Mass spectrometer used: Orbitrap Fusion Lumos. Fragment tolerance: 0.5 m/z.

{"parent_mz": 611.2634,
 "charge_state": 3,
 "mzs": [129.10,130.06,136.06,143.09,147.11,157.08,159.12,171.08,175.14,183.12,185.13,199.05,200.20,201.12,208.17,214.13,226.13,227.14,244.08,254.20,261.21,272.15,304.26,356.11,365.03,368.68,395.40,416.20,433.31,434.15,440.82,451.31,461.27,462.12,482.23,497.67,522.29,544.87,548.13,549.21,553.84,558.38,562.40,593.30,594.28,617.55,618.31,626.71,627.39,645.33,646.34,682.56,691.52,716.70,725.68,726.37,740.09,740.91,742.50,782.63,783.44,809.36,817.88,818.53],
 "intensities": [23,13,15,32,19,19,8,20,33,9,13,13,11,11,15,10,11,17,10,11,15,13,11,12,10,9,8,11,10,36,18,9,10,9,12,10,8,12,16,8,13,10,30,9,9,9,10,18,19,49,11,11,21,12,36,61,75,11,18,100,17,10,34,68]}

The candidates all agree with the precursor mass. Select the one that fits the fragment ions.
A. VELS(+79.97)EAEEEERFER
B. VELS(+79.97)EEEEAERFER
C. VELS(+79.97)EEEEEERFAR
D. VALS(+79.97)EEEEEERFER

Final answer: D, VALS(+79.97)EEEEEERFER.

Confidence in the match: 0.99
Peak assignments: 143.09: a2, 157.08: y1-H2O, 171.08: b2, 175.14: y1, 304.26: y2, 451.31: y3 or b4, 482.23: b5-H3PO4, 497.67: y7 2+, 562.40: y8 2+, 626.71: y9 2+, 691.52: y10 2+ or b11 2+, 782.63: y12-H3PO4 2+, 817.88: y13-H3PO4 2+